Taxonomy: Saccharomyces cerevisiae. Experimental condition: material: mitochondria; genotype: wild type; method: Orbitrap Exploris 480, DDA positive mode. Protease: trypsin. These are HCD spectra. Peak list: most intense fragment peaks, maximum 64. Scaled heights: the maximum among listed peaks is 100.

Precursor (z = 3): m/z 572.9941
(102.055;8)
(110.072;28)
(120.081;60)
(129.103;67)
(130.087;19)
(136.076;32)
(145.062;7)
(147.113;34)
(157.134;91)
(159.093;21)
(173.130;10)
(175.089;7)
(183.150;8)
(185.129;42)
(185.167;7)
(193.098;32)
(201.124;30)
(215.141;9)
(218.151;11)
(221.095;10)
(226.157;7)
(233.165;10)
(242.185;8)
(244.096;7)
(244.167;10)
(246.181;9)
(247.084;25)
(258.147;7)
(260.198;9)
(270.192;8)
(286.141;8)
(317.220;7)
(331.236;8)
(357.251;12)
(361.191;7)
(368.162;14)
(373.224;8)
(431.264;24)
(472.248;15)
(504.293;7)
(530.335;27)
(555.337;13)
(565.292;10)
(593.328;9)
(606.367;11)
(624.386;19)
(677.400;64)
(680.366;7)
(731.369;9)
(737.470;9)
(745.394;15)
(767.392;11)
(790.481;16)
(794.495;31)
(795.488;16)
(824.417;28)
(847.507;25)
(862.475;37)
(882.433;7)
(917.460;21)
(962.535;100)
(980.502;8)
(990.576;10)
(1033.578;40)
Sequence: LRPGVTLGVGSSFDALK
P(correct): 0.99
Modified residues: none
Matched intensity: 27%
Backbone bonds with an ion: 11 of 16
Protein: Non-selective voltage-gated ion channel 1 (POR1, P04840)
Residues: 251-267
Peak assignments:
- immonium F, 120.081
- y1-18, 129.103
- y1-17, 130.087
- y1, 147.113
- y2-18, 242.185
- GVT internal, 258.147
- y2, 260.198
- b2, 270.192
- y3, 331.236
- y5, 593.328
- b6-18, 606.367
- b6, 624.386
- y6, 680.366
- b7, 737.470
- y7, 767.392
- b8, 794.495
- y8, 824.417
- y10, 980.502